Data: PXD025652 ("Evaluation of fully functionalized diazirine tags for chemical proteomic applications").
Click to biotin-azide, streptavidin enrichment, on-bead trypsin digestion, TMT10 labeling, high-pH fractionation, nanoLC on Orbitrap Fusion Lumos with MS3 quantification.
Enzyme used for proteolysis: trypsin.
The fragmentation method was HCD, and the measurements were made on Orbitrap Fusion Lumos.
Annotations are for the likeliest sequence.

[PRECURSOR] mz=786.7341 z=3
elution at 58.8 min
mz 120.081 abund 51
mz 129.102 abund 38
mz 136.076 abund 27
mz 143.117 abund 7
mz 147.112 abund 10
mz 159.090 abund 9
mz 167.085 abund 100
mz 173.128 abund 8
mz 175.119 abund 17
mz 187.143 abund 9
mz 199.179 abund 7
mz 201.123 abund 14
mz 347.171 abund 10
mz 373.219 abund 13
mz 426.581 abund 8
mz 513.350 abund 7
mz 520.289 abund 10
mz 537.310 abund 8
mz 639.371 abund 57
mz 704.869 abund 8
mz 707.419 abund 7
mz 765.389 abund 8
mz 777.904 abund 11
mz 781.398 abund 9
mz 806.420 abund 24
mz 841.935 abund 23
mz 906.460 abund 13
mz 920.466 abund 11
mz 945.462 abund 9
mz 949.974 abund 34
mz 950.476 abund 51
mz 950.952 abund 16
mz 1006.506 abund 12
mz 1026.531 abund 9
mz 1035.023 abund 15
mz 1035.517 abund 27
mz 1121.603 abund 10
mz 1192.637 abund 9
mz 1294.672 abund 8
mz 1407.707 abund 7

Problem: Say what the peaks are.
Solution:
175.119  y1 +R
373.219  y3 +PT
520.289  y4 +F
1121.603  y9
1192.637  y10 +A
777.904  y13²⁺ +FNT
806.420  y14²⁺ +G
841.935  y15²⁺ +A
906.460  y16²⁺ +E
949.974  y17²⁺ +S
1006.506  y18²⁺ +L
1035.023  y19²⁺ +G
347.171  b4
1026.531  y19-NH3²⁺
120.081  imm(F)
950.476  y17²⁺ 13C
1035.517  y19²⁺ 13C

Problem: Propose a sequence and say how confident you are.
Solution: AAFGLSEAGFNTAC(cam)VTKLFPTR
Confidence: confident, 99%